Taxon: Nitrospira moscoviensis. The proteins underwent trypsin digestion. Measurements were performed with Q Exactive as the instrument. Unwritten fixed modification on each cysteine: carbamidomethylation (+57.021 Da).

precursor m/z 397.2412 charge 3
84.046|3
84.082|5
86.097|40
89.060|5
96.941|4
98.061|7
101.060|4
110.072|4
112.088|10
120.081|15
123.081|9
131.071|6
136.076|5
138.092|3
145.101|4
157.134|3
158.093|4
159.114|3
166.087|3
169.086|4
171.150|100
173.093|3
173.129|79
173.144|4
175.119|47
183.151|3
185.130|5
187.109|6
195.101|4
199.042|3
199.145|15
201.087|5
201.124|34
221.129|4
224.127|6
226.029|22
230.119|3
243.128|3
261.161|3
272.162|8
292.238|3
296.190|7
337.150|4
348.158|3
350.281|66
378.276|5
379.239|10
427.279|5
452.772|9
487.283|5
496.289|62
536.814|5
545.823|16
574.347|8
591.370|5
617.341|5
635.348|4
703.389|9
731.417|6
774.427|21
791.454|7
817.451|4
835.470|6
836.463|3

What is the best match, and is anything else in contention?
1) VVSLAEFLRR [0.99]

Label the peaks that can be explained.
ion	m/z
y1 +R	175.119
y4 +FLR	591.370
y4(2+)	296.190
y6 +AE	791.454
y7(2+) +L	452.772
y8(2+) +S	496.289
y9(2+) +V	545.823
b2 +VV	199.145
y1-NH3	158.093
y3-NH3	427.279
y4-NH3	574.347
y5-NH3	703.389
y6-NH3	774.427
y8-H2O(2+)	487.283
y9-H2O(2+)	536.814
a2	171.150
int LA-CO	157.134
int VS-CO	159.114
int AE-CO	173.093
int SL-CO	173.129
int LA	185.130
int VS	187.109
int AE	201.087
int SL	201.124
int FL	261.161
int SLA	272.162
int AEF	348.158
imm E-H2O	84.046
imm L/I	86.097
imm R-NH3	112.088
imm F	120.081

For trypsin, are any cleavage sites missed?
Yes: after R9 (1 in all).